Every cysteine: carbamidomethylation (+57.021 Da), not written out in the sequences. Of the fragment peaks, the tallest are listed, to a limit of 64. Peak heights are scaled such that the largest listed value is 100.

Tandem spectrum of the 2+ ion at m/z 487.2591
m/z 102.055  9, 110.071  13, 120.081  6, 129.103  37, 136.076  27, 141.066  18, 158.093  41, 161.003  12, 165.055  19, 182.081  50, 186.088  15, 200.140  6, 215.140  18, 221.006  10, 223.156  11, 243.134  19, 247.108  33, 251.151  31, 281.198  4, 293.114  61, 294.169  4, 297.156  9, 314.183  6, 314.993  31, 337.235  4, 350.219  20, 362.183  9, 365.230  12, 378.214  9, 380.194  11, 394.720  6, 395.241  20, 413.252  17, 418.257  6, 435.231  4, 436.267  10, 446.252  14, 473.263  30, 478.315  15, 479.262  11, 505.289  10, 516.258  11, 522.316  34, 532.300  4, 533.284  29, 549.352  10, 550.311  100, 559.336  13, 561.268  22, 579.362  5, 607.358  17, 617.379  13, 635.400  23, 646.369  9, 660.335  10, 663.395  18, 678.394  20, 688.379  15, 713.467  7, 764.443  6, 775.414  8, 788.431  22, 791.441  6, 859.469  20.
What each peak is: 102.055 -> immonium E, 110.071 -> immonium H, 136.076 -> immonium Y, 158.093 -> a2, 182.081 -> y1, 186.088 -> b2, 200.140 -> int AK, 215.140 -> int LE-CO, 223.156 -> int HL-CO, 243.134 -> int LE, 251.151 -> int HL, 293.114 -> y2-H2O, 297.156 -> b3-NH3, 314.183 -> b3, 350.219 -> int VHL, 362.183 -> int HLE-H2O, 365.230 -> int KVH, 380.194 -> int HLE, 394.720 -> y6++, 395.241 -> b4-H2O, 413.252 -> b4, 436.267 -> int AKVH, 478.315 -> int KVHL, 479.262 -> int VHLE, 522.316 -> a5, 532.300 -> b5-H2O, 533.284 -> b5-NH3, 550.311 -> b5, 561.268 -> y4, 635.400 -> a6, 646.369 -> b6-NH3, 660.335 -> y5, 663.395 -> b6, 775.414 -> b7-NH3, 788.431 -> y6, 859.469 -> y7
ID: NAKVHLEY
Certainty: 99%
Modifications: none; Precursor mass error: +0.8 ppm; Share of listed intensity explained: 67%; Bonds covered: 7 of 7; Organism: Caenorhabditis elegans

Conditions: Sampled organism(s): Caenorhabditis elegans. Experimental condition: strain: syp-4::ha(ie29); gfp::cosa-1(meIs8); genotype: HA-tagged SYP-4, GFP-tagged COSA-1; material: meiotic nuclei from germline; time: young adult (48 hours after L1); medium: peptone-enriched nematode growth medium with E. coli OP50; treatment: bait: anti-HA antibody (SYP-4::HA); extract: anti-HA immunoprecipitation, in-gel digestion. Cleavage enzyme: chymotrypsin.